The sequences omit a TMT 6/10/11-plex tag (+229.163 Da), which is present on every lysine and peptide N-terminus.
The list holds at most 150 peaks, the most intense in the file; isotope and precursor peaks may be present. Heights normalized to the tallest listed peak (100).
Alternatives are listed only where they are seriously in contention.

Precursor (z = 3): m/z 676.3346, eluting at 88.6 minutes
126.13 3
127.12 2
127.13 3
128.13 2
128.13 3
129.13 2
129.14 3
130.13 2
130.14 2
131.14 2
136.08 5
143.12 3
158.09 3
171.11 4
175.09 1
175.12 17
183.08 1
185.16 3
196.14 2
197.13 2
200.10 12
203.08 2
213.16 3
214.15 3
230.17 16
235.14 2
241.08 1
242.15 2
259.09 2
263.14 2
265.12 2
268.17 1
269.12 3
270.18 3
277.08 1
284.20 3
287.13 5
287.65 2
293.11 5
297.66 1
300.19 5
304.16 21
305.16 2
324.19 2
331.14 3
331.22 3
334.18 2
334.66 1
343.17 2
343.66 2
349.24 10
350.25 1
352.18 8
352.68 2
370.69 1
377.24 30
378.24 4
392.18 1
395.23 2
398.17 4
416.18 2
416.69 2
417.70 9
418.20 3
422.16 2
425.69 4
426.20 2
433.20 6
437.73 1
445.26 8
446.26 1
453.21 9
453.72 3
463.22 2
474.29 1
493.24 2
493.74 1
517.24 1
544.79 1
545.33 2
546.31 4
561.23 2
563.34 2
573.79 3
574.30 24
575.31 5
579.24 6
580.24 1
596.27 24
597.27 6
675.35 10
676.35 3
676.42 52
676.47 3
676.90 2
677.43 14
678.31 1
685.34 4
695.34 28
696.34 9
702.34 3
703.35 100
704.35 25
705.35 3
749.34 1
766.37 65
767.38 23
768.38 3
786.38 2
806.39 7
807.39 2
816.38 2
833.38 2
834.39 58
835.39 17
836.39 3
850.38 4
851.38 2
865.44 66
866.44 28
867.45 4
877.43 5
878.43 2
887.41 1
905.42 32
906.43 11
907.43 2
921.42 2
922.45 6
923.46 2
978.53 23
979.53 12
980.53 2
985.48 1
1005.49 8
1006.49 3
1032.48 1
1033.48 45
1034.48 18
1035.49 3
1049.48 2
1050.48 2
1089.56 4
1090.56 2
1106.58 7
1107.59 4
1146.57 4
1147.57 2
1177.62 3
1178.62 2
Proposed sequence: TNEEM[+15.9949]AQIVAVYEER (99%)
Formula: C83[13C]4H140N21[15N]O31S; Calculated monoisotopic mass: 2025.9880 Da; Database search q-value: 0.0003
Fragment matches:
reporter	126.13
reporter	127.12
reporter	127.13
reporter	128.13
reporter	128.13
reporter	129.13
reporter	129.14
reporter	130.13
reporter	130.14
reporter	131.14
Imm-Y	136.08
int. VA-CO	143.12
y1-NH3	158.09
int. VA	171.11
y1	175.12
int. IV-CO	185.16
int. AQ	200.10
int. IV	213.16
int. QI-CO	214.15
cleaved tag	230.17
int. VY-CO	235.14
int. EE-H2O	241.08
int. QI	242.15
int. EE	259.09
int. VY	263.14
int. YE-CO	265.12
int. VAV	270.18
int. EM[+15.9949]	277.08
int. IVA	284.20
y2-NH3	287.13
int. YE	293.11
y2	304.16
y2 M+1	305.16
b1	331.22
int. AVY	334.18
int. VYE	392.18
y3-NH3	416.18
int. YEE	422.16
y3	433.20
b2	445.26
b2 M+1	446.26
int. AVYE	463.22
y9-H2O²⁺	544.79
a3	546.31
b3	574.30
b3 M+1	575.31
y4-NH3	579.24
y4-NH3 M+1	580.24
y4	596.27
y4 M+1	597.27
a4	675.35
a4 M+1	676.35
y5-NH3	678.31
b4-H2O	685.34
y5	695.34
y5 M+1	696.34
b4	703.35
b4 M+1	704.35
b4 M+2	705.35
y6-NH3	749.34
y6	766.37
y6 M+1	767.38
y6 M+2	768.38
b5-CH4SO	786.38
b5	850.38
b5 M+1	851.38
y7	865.44
y7 M+1	866.44
y7 M+2	867.45
b6	921.42
y8	978.53
y8 M+1	979.53
y8 M+2	980.53
b7-CH4SO	985.48
b7	1049.48
b7 M+1	1050.48
y9-NH3	1089.56
y9-NH3 M+1	1090.56
y9	1106.58
y9 M+1	1107.59
y10	1177.62
y10 M+1	1178.62

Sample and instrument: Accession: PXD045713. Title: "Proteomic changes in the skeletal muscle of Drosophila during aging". The sample was obtained from Drosophila melanogaster. Recorded for this sample: run type: fraction series; strain: w1118; material: thorax (skeletal muscle), male; mixed conditions: age 1 week and 8 weeks; fraction: 4. Protease used: trypsin. Tandem mass spectra were obtained on Orbitrap Fusion by means of HCD fragmentation.